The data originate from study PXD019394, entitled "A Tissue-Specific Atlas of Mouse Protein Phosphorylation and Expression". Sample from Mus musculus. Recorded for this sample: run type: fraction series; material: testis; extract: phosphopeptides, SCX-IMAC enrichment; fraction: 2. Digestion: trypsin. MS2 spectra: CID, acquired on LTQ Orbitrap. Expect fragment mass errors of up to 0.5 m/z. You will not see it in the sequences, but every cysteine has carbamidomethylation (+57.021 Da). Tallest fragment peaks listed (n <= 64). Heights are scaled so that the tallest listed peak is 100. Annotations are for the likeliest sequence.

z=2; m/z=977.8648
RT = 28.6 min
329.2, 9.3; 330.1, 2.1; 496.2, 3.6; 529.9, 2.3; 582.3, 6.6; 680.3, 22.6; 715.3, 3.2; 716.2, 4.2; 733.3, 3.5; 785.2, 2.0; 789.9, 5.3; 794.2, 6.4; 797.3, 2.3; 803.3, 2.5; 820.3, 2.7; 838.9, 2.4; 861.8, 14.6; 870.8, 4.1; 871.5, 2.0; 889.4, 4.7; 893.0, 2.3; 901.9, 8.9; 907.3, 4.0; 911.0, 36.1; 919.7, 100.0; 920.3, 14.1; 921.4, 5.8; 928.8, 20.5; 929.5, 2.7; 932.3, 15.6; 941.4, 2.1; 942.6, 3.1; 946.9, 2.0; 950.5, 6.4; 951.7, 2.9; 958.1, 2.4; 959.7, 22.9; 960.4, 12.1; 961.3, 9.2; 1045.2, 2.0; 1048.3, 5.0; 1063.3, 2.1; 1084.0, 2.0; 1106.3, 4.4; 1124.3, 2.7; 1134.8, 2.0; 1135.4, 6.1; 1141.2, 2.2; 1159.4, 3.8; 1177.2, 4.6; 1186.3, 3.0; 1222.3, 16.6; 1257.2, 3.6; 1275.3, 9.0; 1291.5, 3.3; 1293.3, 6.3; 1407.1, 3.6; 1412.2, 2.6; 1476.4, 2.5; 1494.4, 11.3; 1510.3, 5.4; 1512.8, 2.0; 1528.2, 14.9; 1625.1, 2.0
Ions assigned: 329.2 y3, 496.2 y4, 680.3 y6, 794.2 y7, 1048.3 y9, 1135.4 y10, 1222.3 y11, 1293.3 y12, 1494.4 y14, 797.3 y15++, 733.3 b7, 820.3 b8, 907.3 b9, 582.3 y6-H3PO4, 1124.3 y11-H3PO4, 1476.4 y14-H2O, 715.3 b7-H2O, 716.2 b7-NH3, 803.3 b8-NH3, 889.4 b9-H2O, 1063.3 b11-H3PO4, 1257.2 b12-H2O, 1275.3 b12 or y12-H2O, 928.8 precursor-H3PO4++
ID: METVSNASSSS[+79.9663]NPSS[+79.9663]PGR 70%; or METVSNASSS[+79.9663]SNPSS[+79.9663]PGR 20%
These differ only in where the modification sits.
From protein: Sister chromatid cohesion protein PDS5 homolog B (Pds5b, Q4VA53)
Taxon: Mus musculus
Precursor neutral mass: 1953.715 Da